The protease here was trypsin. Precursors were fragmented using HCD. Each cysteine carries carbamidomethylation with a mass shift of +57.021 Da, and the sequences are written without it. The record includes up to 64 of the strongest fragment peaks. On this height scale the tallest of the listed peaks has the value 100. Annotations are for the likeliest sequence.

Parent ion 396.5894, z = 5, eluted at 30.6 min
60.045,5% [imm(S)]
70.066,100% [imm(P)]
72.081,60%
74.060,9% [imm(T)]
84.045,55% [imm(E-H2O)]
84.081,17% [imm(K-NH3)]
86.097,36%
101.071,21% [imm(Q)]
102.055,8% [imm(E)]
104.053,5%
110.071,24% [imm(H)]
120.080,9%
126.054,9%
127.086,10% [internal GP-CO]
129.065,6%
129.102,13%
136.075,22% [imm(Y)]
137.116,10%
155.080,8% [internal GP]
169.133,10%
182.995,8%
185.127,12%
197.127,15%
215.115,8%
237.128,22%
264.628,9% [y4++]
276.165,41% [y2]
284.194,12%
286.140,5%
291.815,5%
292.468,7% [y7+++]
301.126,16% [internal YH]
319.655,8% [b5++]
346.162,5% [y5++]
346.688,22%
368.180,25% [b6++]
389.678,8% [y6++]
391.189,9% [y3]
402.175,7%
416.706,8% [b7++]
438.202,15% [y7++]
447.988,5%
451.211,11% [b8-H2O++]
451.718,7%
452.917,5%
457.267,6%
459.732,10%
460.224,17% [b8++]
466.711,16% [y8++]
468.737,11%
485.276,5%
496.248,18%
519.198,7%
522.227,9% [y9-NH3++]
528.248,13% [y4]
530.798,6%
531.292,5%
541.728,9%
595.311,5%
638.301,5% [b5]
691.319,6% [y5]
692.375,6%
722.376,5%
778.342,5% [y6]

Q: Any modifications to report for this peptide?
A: None.

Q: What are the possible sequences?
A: KEWHGPPSQGPSYHDTR, 99%

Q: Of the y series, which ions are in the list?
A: y2, y3, y4, y5, y6, y7 and y8.

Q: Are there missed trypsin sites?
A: missed=1; after K1.

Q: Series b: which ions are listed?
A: b5, b6, b7 and b8.

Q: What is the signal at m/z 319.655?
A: m/z 319.655, ion b5++, the first 5 residues (KEWHG), charge 2+.